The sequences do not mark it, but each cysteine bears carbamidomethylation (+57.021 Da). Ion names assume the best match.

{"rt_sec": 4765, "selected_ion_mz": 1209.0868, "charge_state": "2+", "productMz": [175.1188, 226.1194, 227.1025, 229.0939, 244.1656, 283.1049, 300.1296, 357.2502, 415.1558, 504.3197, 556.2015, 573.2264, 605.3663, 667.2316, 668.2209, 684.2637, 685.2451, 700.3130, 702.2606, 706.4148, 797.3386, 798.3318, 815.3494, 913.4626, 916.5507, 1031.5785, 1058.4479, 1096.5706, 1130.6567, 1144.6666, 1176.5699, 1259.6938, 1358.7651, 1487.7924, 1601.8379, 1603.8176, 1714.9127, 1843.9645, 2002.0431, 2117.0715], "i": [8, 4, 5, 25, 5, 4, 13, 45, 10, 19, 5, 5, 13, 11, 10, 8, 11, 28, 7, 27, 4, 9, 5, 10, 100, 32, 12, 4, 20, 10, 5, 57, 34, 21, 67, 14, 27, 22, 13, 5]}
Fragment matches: 357.2502 [y3]; 504.3197 [y4]; 605.3663 [y5]; 706.4148 [y6]; 916.5507 [y8]; 1031.5785 [y9]; 1130.6567 [y10]; 1259.6938 [y11]; 1358.7651 [y12]; 1487.7924 [y13]; 1601.8379 [y14]; 1714.9127 [y15]; 1843.9645 [y16]; 2002.0431 [y18]; 2117.0715 [y19]; 229.0939 [b2]; 300.1296 [b3]; 415.1558 [b4]; 573.2264 [b6]; 702.2606 [b7]; 815.3494 [b8]; 1058.4479 [b10]; 283.1049 [b3-NH3]; 556.2015 [b6-NH3]; 684.2637 [b7-H2O]; 685.2451 [b7-NH3]; 797.3386 [b8-H2O]; 798.3318 [b8-NH3]
Top hit: NNADGTEINEVEVDPITTFPLK as its M+1 isotope
Match probability: 0.90
Modifications: none
Molecular formula: C105H166N26O39
Calculated mass: 2415.1805 Da
Bond coverage: 16 of 21
Protein: Collagen alpha-1(XIV) chain (COL14A1, Q05707)
Position in protein: 570-591
Precursor neutral mass: 2416.159 Da (M+1 peak)

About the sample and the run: Derived from Homo sapiens. Recorded for this sample: material: lung tissue; clinical group: lung adenocarcinoma tumor; method: nanoLC-MS/MS, Q Exactive Plus, data-dependent, label-free. The method of fragmentation was HCD.